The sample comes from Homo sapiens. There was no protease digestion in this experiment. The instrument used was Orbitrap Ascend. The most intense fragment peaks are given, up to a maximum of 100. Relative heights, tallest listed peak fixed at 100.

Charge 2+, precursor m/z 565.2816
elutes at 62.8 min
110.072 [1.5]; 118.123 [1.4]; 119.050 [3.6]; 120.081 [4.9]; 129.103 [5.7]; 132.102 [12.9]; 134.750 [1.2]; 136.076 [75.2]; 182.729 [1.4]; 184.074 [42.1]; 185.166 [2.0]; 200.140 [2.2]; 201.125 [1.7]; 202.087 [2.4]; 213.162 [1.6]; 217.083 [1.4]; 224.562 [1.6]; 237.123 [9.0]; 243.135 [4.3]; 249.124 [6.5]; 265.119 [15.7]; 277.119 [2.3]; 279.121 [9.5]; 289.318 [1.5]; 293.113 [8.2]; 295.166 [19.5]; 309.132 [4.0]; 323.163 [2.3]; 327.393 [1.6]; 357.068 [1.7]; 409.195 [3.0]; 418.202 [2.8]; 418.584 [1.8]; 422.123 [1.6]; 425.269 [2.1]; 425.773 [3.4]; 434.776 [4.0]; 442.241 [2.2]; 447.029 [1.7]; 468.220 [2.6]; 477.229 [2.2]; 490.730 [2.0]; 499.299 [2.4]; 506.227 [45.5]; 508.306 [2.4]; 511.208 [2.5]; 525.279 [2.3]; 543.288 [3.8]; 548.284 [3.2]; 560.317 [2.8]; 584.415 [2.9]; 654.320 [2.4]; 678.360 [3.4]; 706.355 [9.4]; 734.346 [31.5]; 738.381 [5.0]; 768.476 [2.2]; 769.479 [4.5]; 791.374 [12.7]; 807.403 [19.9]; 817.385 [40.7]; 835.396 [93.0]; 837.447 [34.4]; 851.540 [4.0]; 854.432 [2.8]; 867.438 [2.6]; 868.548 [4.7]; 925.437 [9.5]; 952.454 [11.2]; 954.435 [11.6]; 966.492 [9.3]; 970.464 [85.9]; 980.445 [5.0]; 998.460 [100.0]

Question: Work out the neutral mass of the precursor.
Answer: First m/z − 1.00728, then × 2: 1128.549 Da.

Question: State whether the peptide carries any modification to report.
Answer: No, none.

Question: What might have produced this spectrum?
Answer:
  YEVRGETYL | firm

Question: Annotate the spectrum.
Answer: [(998.460, "b8"), (835.396, "b7"), (970.464, "a8"), (136.076, "Imm-Y"), (817.385, "b7-18"), (837.447, "y7"), (734.346, "b6"), (807.403, "a7"), (295.166, "y2"), (265.119, "a2"), (132.102, "y1"), (706.355, "a6"), (966.492, "y8"), (293.113, "b2"), (738.381, "y6"), (980.445, "b8-18"), (548.284, "b4"), (409.195, "b7-18^2"), (418.202, "b7^2"), (442.241, "EVRG internal"), (490.730, "b8-18^2")]

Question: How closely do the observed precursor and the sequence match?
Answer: The error is +3.1 ppm, given a calculated m/z of 565.2798.

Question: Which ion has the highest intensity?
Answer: For m/z 998.460, the assignment is b8: the first 8 residues (YEVRGETY), charge 1+.

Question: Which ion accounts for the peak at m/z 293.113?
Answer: Assignment for m/z 293.113: b2, i.e. the first 2 residues (YE), charge 1+.

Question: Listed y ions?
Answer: y1, y2, y6, y7 and y8.